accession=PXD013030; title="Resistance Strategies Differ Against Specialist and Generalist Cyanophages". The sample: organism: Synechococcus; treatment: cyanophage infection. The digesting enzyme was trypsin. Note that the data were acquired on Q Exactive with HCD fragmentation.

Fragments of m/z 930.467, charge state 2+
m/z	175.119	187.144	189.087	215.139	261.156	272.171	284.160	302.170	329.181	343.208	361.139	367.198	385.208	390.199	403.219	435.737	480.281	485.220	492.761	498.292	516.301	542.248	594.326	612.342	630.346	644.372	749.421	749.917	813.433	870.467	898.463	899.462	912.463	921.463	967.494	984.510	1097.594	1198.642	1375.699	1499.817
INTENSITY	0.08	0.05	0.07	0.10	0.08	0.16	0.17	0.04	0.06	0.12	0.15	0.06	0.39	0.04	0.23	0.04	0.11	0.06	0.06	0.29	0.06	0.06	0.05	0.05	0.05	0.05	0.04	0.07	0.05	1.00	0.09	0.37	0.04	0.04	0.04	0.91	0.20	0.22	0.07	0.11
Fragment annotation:
y2: 261.16
y3: 390.20
b4: 485.22
y12^2: 594.33
y16^2: 813.43
parent-64^2: 898.46
parent-18^2: 921.46
y14: 1375.70
Top candidate: M[+15.9949]SHISTGGGASLELLEGK[+57.0215], probability 0.15; else M[+15.9949]SHISTGGGASLELLE[+57.0215]GK, probability 0.10; else none of these, probability 0.75
The peaks do not settle the modification site.
Precursor neutral mass: 1858.919 Da